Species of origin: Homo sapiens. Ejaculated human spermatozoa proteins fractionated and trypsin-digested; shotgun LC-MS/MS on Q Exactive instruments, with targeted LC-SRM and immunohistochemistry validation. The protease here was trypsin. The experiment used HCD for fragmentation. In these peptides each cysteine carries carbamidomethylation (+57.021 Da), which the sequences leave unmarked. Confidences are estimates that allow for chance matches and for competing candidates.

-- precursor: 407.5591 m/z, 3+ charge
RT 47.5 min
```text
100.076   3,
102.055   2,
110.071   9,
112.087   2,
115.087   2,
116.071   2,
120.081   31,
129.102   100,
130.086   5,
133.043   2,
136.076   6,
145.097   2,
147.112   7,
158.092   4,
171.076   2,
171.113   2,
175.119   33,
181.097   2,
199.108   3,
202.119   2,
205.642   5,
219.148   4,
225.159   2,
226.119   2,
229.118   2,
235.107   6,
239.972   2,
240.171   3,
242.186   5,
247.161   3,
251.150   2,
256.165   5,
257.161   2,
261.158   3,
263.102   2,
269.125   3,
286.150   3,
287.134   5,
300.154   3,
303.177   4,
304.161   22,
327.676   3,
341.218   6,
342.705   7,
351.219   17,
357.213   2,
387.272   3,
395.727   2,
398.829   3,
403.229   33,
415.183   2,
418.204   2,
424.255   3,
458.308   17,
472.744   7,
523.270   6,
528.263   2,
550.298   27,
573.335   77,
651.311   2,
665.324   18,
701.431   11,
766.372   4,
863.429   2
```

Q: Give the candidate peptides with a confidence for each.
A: KKTPTDFVER
Confidence: near certain
Competing matches: none

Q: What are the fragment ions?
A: 102.055 (Imm-E), 112.087 (Imm-R-NH3), 120.081 (Imm-F), 129.102 (b2++), 158.092 (y1-NH3), 171.113 (b3-NH3++), 175.119 (y1), 181.097 (internal TP-H2O), 199.108 (internal TP), 202.119 (y3++), 219.148 (b4-H2O++), 229.118 (internal VE), 235.107 (internal DF-CO), 240.171 (b2-NH3), 263.102 (internal DF), 286.150 (y2-H2O), 287.134 (y2-NH3), 300.154 (internal TPT), 304.161 (y2), 327.676 (b6-NH3++), 341.218 (b3-NH3), 403.229 (y3), 415.183 (internal TPTD), 550.298 (y4), 665.324 (y5), 766.372 (y6), 863.429 (y7)

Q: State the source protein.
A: Testis-specific serine/threonine-protein kinase 2 (TSSK2, Q96PF2), residues 46 to 55.